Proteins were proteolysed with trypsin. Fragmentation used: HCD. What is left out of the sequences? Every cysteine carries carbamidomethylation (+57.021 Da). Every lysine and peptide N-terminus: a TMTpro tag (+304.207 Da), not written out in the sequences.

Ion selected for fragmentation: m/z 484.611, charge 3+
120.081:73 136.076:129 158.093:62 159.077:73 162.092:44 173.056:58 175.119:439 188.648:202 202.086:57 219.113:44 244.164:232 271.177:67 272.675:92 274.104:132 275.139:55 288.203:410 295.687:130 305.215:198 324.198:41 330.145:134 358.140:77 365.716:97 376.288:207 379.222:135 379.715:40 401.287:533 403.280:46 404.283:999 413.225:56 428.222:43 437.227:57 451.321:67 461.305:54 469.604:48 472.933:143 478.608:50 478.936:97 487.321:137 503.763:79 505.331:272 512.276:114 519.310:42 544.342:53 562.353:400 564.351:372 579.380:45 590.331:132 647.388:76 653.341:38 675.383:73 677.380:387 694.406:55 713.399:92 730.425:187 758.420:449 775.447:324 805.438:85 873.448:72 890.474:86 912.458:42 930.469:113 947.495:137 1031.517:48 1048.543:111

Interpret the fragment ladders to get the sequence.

With m/z 484.611 and charge 3+, the precursor has a neutral mass of 1450.811 Da.

In the y series, reading runs from the C-terminus and begins at water plus a proton (19.018):
y1 175.119: +156.101 = R
y2 288.203: +113.084 = L/I
y3 401.287: +113.084 = L/I
y4 564.351: +163.064 = Y
y5 647.388: +83.037 = T(-18.01)
y6 775.447: +128.059 = Q
y7 890.474: +115.027 = D
y8 947.495: +57.021 = G
y9 1048.543: +101.048 = T
MH+ - last y ion: 403.28 = V with the terminal +304.21

b series, reading in from the N-terminus, initial value a proton (1.007):
b1 404.283: +403.276 = V with the terminal +304.21
b2 505.331: +101.048 = T
b3 562.353: +57.022 = G
b4 677.380: +115.027 = D
b5 805.438: +128.058 = Q

For the matched peptide, VTGDQT[-18.0106]YLLR, the calculated mass is 1450.810 Da. Telling L from I takes more than these masses.

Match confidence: 0.90
Peak labels:
175.119,y1
288.203,y2
401.287,y3
564.351,y4
647.388,y5
324.198,y5²⁺
775.447,y6
890.474,y7
947.495,y8
1048.543,y9
404.283,b1
505.331,b2
562.353,b3
677.380,b4
805.438,b5
158.093,y1-NH3
271.177,y2-NH3
758.420,y6-NH3
379.222,y6-H2O²⁺
379.715,y6-NH3²⁺
873.448,y7-NH3
437.227,y7-NH3²⁺
930.469,y8-NH3
1031.517,y9-NH3
487.321,b2-H2O
544.342,b3-H2O
376.288,a1
478.608,precursor-H2O³⁺
478.936,precursor-NH3³⁺
159.077,TG internal
173.056,GD internal
274.104,TGD internal
136.076,Imm-Y
305.215,intact tag